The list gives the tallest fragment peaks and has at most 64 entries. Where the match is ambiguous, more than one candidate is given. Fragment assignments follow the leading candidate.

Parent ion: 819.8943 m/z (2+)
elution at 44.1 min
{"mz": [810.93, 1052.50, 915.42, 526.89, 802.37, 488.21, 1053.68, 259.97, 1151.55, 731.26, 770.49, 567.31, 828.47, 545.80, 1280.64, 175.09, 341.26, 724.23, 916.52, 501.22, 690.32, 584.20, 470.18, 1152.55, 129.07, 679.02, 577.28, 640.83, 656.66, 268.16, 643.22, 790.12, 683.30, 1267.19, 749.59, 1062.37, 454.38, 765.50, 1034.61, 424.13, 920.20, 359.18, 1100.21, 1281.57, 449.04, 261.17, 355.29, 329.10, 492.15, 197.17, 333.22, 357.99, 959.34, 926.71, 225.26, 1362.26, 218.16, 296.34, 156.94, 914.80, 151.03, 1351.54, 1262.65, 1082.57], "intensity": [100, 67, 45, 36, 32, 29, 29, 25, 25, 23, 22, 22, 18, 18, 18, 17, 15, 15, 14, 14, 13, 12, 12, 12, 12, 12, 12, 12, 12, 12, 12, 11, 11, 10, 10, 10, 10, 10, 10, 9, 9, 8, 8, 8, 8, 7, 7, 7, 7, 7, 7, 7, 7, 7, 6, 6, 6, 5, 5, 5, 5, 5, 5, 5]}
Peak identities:
175.09  y1 +R
577.28  y5
828.47  y7 +HN
915.42  y8 +S
1052.50  y9 +H
526.89  y9^2
1151.55  y10 +V
1280.64  y11 +E
640.83  y11^2
690.32  y12^2 +V
770.49  y13^2 +C[Carbamidomethyl]
259.97  b2 +[Acetyl]-GC[Carbamidomethyl]
359.18  b3 +V
724.23  b6 +EVH
1062.37  b9 +SHN
1351.54  b12 +AAF
1262.65  y11-H2O
470.18  b4-H2O
488.21  b4 or y4-H2O
567.31  b10^2 or y10-H2O^2
810.93  p-H2O^2
916.52  y8 13C
1053.68  y9 13C
1152.55  y10 13C
1281.57  y11 13C
Possible peptides:
1) [Acetyl]-GC[Carbamidomethyl]VEVHSHNAAFIR | high
Molecular formula: C70H107N23O21S
Intensity explained: 60%
Backbone bonds with an ion: 10 of 13
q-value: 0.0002
Measured neutral mass: 1637.774 Da

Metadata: Source organism: Danio rerio. Experimental condition: material: extracellular vesicles. Digested with trypsin. Instrument and fragmentation method: LTQ Orbitrap, HCD. Fragment masses are of low resolution, good to about 0.5 m/z.